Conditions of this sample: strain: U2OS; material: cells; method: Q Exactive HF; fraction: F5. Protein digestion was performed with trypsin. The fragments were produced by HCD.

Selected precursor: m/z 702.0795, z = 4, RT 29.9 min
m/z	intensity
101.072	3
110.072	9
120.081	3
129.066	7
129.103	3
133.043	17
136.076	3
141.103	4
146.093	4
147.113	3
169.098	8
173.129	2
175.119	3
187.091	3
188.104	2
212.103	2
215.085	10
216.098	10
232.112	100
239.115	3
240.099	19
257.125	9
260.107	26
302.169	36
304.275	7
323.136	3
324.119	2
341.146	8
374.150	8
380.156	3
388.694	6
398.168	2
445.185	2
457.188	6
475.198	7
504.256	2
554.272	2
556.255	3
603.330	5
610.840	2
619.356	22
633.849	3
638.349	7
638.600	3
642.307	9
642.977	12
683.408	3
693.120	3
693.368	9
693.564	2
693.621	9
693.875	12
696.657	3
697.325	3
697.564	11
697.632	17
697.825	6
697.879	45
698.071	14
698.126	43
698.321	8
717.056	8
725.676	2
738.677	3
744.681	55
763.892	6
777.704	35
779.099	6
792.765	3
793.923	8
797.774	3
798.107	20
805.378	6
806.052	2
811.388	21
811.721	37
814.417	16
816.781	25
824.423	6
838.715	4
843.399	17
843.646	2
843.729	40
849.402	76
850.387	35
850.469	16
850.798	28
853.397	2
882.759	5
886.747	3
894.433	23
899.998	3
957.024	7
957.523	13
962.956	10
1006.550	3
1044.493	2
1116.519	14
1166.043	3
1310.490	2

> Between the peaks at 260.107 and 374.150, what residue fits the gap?
For a gap of 114.043, the match is asparagine (N), with residue mass 114.043.

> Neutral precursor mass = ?
Take the m/z, subtract 1.00728, multiply what remains by 4, and you get 2804.289 Da.

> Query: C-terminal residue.
R, arginine.

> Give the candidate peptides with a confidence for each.
C[Carbamidomethyl]VNTVGSYHC[Carbamidomethyl]TC[Carbamidomethyl]EPPLVLDGSQRR (prob. 0.99)

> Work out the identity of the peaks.
- 101.072: imm(Q)
- 110.072: imm(H)
- 133.043: a1
- 136.076: imm(Y)
- 175.119: y1
- 188.104: internal-NT-CO
- 216.098: internal-NT
- 232.112: a2
- 260.107: b2
- 302.169: y5²⁺
- 374.150: b3
- 445.185: internal-GSYH
- 457.188: b4-H2O
- 475.198: b4
- 556.255: b5-H2O
- 603.330: y5
- 610.840: y11-NH3²⁺
- 619.356: y11²⁺
- 642.307: y16³⁺
- 696.657: y17³⁺
- 697.825: prec-NH3⁴⁺
- 698.071: prec-NH3⁴⁺ isotope
- 698.321: prec-NH3⁴⁺ 2nd isotope
- 725.676: y18³⁺
- 744.681: y19³⁺
- 763.892: y13²⁺
- 777.704: y20³⁺
- 811.388: y21³⁺
- 811.721: y21³⁺ isotope
- 814.417: y14²⁺
- 849.402: y22³⁺
- 894.433: y15²⁺
- 962.956: y16²⁺
- 1044.493: y17²⁺
- 1116.519: y19²⁺

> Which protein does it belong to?
Latent-transforming growth factor beta-binding protein 4 (LTBP4, Q8N2S1), residues 1312 to 1335.

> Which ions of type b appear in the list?
b2, b3 and b4.

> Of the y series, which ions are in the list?
y1, y5, y11, y13, y14, y15, y16, y17, y18, y19, y20, y21 and y22.